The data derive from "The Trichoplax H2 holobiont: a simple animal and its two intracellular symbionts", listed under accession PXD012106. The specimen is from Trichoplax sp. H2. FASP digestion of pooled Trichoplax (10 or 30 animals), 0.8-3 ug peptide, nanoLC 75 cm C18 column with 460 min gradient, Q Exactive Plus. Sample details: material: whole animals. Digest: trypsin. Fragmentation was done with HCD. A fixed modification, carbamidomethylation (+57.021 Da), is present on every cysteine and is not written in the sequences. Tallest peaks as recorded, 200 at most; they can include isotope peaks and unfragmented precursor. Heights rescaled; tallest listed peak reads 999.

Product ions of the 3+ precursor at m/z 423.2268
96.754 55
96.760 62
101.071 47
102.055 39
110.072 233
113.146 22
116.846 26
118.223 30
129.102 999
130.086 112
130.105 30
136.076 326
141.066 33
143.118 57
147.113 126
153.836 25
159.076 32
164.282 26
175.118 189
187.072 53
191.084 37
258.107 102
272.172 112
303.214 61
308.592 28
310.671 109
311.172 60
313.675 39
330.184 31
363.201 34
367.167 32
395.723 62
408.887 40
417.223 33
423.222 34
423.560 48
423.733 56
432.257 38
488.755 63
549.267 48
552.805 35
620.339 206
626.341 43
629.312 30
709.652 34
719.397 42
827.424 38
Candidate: YKADAVSTEKR (prob. 99%)
Mods: none | Precursor mass error: +1.4 ppm | Intensity explained: 38% | Cleavages seen: 9 of 10 | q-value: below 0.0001 | From protein: Nucleoporin Nup133/Nup155-like N-terminal domain-containing protein (TRIADDRAFT_29198, B3S4Y7) | Position in protein: 739-749 | Order not fixed by the main ion series: S7-T8
Fragment assignments:
| m/z | ion |
|---|---|
| 136.076 | Y immonium |
| 620.339 | y5 |
| 175.118 | y1 |
| 310.671 | y5^2 |
| 258.107 | internal-ADA |
| 488.755 | y9^2 |
| 395.723 | y7^2 |
| 303.214 | y2 |
| 311.172 | y5^2 13C |
| 549.267 | b5 |
| 423.560 | parent^3 13C |
| 719.397 | y6 |
| 102.055 | E immonium |
| 432.257 | y3 |
| 552.805 | y10^2 |
| 423.222 | parent^3 |
| 363.201 | b3 |
| 417.223 | parent-18^3 |